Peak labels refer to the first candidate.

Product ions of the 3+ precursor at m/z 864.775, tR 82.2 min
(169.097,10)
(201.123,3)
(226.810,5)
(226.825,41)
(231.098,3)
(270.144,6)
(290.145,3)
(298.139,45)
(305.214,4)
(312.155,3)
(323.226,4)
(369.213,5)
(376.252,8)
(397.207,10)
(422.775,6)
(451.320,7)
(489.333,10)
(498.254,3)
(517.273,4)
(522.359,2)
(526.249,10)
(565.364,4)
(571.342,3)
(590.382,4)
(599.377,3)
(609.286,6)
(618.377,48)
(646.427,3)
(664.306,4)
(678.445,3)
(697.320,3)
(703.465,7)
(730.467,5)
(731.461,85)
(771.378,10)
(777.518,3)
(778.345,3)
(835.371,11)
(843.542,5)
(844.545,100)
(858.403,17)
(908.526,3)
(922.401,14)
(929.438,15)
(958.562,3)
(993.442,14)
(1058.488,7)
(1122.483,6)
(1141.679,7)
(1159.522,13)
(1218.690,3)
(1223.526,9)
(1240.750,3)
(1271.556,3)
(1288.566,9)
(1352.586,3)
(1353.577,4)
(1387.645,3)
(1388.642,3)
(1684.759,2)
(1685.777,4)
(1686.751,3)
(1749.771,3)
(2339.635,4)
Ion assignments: int(PA) 169.10, int(ET) 231.10, y2 290.15, int(PAE) 298.14, cleaved tag 305.21, b1 376.25, int(PAEV) 397.21, b2 489.33, y4 517.27, int(PAEVE) 526.25, a3 590.38, b3 618.38, y5 664.31, a4 703.47, b4 731.46, y7-CH4SO 771.38, y6 778.35, y7 835.37, b5 844.55, y8-CH4SO 858.40, y8 922.40, y9-CH4SO 929.44, y9 993.44, y10-CH4SO 1058.49, y10 1122.48, b8 1141.68, y11 1223.53, b9 1240.75, y12-CH4SO 1288.57, y12 1352.59, y13-CH4SO 1387.65, y13-CH4SO isotope 1388.64
Possible identities: {"[TMTpro]-ALEIIPAEVETEASGNM[Oxidation]NLDR": "high"}
Modifications: a TMTpro tag on the N-terminus and oxidation on M17
Formula: C103[13C]7H183N27[15N]2O40S
Bond coverage: 16 of 20
Species: Bdellovibrio bacteriovorus
Neutral mass: 2591.303 Da

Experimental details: Species of origin: Bdellovibrio bacteriovorus HD100. Conditions of this sample: strain: HD100 and K-12 MG1655; material: cell pellet; genotype: wild type; medium: Ca/HEPES buffer. Digested with trypsin. Run on Orbitrap Fusion Lumos.